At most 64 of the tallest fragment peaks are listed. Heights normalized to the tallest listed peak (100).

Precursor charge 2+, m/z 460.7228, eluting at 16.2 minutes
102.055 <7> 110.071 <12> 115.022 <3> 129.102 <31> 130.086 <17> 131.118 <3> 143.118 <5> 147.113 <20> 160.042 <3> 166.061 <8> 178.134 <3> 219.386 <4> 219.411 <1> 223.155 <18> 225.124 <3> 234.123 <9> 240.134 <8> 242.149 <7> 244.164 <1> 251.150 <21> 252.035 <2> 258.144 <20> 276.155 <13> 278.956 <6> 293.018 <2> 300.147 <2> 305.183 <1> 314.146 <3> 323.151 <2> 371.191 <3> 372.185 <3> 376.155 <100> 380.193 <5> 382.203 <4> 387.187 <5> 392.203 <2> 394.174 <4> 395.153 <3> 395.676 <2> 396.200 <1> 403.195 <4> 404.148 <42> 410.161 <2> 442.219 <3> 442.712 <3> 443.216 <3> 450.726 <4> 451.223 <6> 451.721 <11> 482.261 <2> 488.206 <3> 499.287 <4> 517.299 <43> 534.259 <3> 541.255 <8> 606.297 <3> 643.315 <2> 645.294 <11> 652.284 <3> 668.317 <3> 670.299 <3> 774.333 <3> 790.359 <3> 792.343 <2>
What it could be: {"LHELQEK, carrying an aluminium ion in place of three protons (+23.958 Da) at an undetermined site": "fairly confident, 85%"}
Protein: Apolipoprotein A-I (APOA1, P02647) | Position in protein: 158-164 | Taxon: Homo sapiens | Neutral mass: 919.431 Da
Interpreted peaks: 147.113 y1+, 276.155 y2+, 517.299 y4+, 670.299 y5+, 251.150 b2+, 404.148 b3+, 645.294 b5+, 323.151 b5++, 774.333 b6+, 129.102 y1-H2O+, 130.086 y1-NH3+, 258.144 y2-H2O+, 387.187 y3-NH3+, 499.287 y4-H2O+, 652.284 y5-H2O+, 314.146 b5-H2O++, 223.155 a2+, 376.155 a3+, 451.721 parent-H2O++, 242.149 LQ internal, 371.191 LQE internal, 395.153 E(+23.96)LQ internal, 102.055 E immonium, 110.071 H immonium

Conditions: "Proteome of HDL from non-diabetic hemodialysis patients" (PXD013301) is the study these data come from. The origin of the sample is Homo sapiens. Conditions of this sample: material: HDL from plasma; clinical group: healthy control (potential kidney donor). Proteins were subjected to digestion with trypsin. The mass spectrometer used for acquisition was Q Exactive.